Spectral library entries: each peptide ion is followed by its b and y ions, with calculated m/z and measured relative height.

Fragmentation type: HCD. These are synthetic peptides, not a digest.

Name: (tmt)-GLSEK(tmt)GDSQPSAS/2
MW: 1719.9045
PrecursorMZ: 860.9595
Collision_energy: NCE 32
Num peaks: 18
264.119 30 y3
287.192 40 b1
361.172 310 y4
400.276 60 b2
487.308 60 b3
515.818 30 b6 2+
573.332 899 b7 2+
576.262 20 y6
616.350 100 b4
616.848 130 b8 2+
680.877 999 b9 2+
729.404 110 b10 2+
772.920 310 b11 2+
808.438 390 b12 2+
1105.569 40 y9
1145.657 40 b7
1232.689 30 b8
1360.747 120 b9

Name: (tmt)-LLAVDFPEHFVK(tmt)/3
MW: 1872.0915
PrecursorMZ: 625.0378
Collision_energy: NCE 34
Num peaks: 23
343.254 160 b1
376.276 519 y1
380.239 869 y4 2+
444.761 70 y5 2+
456.338 140 b2
475.344 859 y2
493.287 470 y6 2+
527.375 230 b3
566.821 839 y7 2+
622.413 859 y3
624.335 10 y8 2+
626.350 300 b9 2+
626.444 120 b4
673.869 10 y9 2+
699.885 90 b10 2+
709.388 20 y10 2+
741.471 999 b5
749.419 30 b11 2+
759.471 170 y4
765.930 20 y11 2+
888.539 360 b6
985.567 80 y6
1114.635 220 b8

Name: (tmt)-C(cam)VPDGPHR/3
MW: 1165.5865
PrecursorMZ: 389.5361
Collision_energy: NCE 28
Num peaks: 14
156.593 50 y2 2+
175.119 190 y1
205.119 130 y3 2+
233.630 490 y4 2+
312.178 150 y2
339.670 370 y6 2+
390.201 999 b1
409.231 100 y3
466.252 370 y4
489.269 529 b2
581.279 230 y5
678.332 380 y6
701.349 180 b4
758.370 40 b5

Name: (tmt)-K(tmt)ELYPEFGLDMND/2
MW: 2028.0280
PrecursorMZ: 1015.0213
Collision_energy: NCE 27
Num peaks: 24
248.088 80 y2
379.128 40 y3
494.155 30 y4
587.428 40 b1
607.239 10 y5
609.860 130 b6 2+
664.261 30 y6
683.395 150 b7 2+
711.905 230 b8 2+
716.471 60 b2
768.447 250 b9 2+
811.329 60 y7
825.961 999 b10 2+
829.555 120 b3
891.481 250 b11 2+
948.503 250 b12 2+
992.618 430 b4
1037.424 200 y9
1200.488 30 y10
1218.714 80 b6
1365.782 40 b7
1422.803 20 b8
1535.887 20 b9
1650.914 10 b10

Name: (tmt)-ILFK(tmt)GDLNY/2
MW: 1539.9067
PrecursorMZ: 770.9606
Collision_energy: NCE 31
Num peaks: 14
296.124 20 y2
343.254 220 b1
456.338 120 b2
480.836 100 b4 2+
509.347 20 b5 2+
566.860 999 b6 2+
603.407 50 b3
623.402 180 b7 2+
680.424 470 b8 2+
938.514 80 y6
1085.583 140 y7
1132.713 40 b6
1198.667 290 y8
1245.797 20 b7

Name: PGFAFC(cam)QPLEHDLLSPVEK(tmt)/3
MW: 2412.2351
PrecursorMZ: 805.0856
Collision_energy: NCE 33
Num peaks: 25
155.081 390 b2
302.150 310 b3
351.223 80 y4 2+
373.187 220 b4
376.276 430 y1
505.318 340 y2
520.255 90 b5
604.387 170 y3
633.866 40 y9 2+
642.795 30 b11 2+
680.286 50 b6
700.309 470 b12 2+
701.440 999 y4
756.851 100 b13 2+
788.472 749 y5
803.456 110 y12 2+
808.345 100 b7
901.556 210 y6
1014.640 110 y7
1021.035 90 y15 2+
1056.553 60 y16 2+
1129.667 260 y8
1147.524 100 b10
1158.598 50 y18 2+
1266.725 80 y9

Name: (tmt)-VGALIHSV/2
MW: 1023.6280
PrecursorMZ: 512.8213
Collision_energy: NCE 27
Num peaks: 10
205.118 70 y2
329.239 20 b1
342.177 310 y3
410.766 999 b6 2+
454.282 719 b7 2+
455.261 30 y4
457.297 40 b3
570.381 280 b4
683.465 799 b5
820.524 50 b6

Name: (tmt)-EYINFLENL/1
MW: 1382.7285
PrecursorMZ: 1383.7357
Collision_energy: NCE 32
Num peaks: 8
359.213 480 b1
522.276 869 b2
635.360 729 b3
749.403 999 b4
896.472 829 b5
1009.556 490 b6
1138.598 380 b7
1252.641 160 b8

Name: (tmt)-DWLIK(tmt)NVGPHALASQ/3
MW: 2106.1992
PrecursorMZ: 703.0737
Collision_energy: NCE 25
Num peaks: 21
147.076 437 y1
234.108 749 y2
305.146 125 y3
345.197 187 b1
418.230 250 y4
489.267 250 y5
557.855 187 b5 2+
614.876 250 b6 2+
644.361 125 b3
664.411 937 b7 2+
675.888 62 y11 2+
692.921 687 b8 2+
723.378 187 y7
741.448 125 b9 2+
780.400 250 y8
809.977 999 b10 2+
845.496 624 b11 2+
882.012 187 y14 2+
902.038 500 b12 2+
937.556 562 b13 2+
981.072 187 b14 2+